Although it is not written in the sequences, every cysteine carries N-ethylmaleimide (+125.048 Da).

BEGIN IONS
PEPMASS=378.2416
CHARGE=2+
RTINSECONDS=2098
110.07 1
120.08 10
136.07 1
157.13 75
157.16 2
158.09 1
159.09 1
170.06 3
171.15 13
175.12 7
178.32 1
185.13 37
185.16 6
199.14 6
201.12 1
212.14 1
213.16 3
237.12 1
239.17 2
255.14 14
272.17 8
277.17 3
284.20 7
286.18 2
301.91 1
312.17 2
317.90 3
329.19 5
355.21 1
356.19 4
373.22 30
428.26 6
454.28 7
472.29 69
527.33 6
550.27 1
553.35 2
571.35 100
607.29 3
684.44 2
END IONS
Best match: ALVVTPR (confidence 0.99)
Modifications: none
Theoretical neutral mass: 754.4701 Da
Precursor error: -2.0 ppm
Explained intensity: 88%
Neutral mass: 754.469 Da
Annotation:
571.35: y5
157.13: a2
472.29: y4
185.13: b2
373.22: y3
255.14: y2-NH3
171.15: int VV-CO
272.17: y2
454.28: y4-H2O
175.12: y1
284.20: b3
185.16: int LV-CO
199.14: int VV
356.19: y3-NH3
213.16: int LV
277.17: y5-H2O++
553.35: y5-H2O
684.44: y6
286.18: y5++
158.09: y1-NH3
201.12: int VT
355.21: y3-H2O

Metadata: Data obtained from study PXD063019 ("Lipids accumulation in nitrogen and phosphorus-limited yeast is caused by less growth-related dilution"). The study covers Yarrowia lipolytica and Rhodotorula toruloides. Recorded for this sample: strain: IFO0880; material: cells; method: label-free data-dependent acquisition, Orbitrap Fusion Lumos. Digestion was done with trypsin. The fragments were produced by HCD.